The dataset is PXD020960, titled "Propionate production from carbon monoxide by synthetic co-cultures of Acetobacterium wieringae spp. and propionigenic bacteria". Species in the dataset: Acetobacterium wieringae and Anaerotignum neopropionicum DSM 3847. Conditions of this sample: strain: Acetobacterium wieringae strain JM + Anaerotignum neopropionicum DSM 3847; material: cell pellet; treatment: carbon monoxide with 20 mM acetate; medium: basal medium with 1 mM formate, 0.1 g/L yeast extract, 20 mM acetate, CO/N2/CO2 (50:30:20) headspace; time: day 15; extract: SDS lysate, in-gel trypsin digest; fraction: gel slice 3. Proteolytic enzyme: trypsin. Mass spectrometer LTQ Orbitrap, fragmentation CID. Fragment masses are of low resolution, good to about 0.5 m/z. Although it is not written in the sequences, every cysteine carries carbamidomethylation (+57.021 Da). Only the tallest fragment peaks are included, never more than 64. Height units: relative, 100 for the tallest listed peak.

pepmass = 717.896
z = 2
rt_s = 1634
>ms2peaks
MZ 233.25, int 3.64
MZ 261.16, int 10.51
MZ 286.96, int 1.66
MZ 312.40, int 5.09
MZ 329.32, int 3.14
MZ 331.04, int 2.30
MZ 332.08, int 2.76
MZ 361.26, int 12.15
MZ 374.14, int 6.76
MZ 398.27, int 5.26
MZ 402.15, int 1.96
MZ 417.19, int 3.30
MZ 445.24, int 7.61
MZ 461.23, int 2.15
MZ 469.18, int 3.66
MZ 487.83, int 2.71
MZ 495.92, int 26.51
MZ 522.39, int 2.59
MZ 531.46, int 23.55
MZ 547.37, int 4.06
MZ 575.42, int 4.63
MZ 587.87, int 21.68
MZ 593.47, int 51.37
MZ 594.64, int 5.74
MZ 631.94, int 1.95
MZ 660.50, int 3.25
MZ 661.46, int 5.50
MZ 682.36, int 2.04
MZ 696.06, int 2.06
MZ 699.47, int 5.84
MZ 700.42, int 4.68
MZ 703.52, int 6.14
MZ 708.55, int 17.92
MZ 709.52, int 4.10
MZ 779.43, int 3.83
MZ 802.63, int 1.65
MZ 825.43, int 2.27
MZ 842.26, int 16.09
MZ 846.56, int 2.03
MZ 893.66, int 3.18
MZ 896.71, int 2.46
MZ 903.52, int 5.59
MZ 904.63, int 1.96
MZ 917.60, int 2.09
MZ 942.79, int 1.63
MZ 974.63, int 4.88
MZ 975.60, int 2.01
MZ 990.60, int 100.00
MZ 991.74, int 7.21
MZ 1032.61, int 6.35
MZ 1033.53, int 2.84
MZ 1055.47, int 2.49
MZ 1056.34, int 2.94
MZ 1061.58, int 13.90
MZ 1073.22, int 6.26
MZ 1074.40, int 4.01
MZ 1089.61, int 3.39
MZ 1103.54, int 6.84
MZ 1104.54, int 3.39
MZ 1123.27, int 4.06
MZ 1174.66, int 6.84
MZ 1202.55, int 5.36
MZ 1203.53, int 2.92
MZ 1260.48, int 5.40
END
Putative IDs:
1. IFIAPNADPAIHR (99%)
Intensity explained: 67% | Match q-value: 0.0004 | Measured neutral mass: 1433.777 Da
Annotated peaks:
990.60,y9
593.47,y5
495.92,y9++
531.46,y10++
587.87,y11++
708.55,y6
842.26,b8
1061.58,y10
261.16,b2
445.24,b4
991.74,y9 iso1
1174.66,y11
374.14,b3
594.64,y5 iso1
661.46,y12++
575.42,y5-H2O
779.43,y7
233.25,a2
417.19,a4
825.43,b8-NH3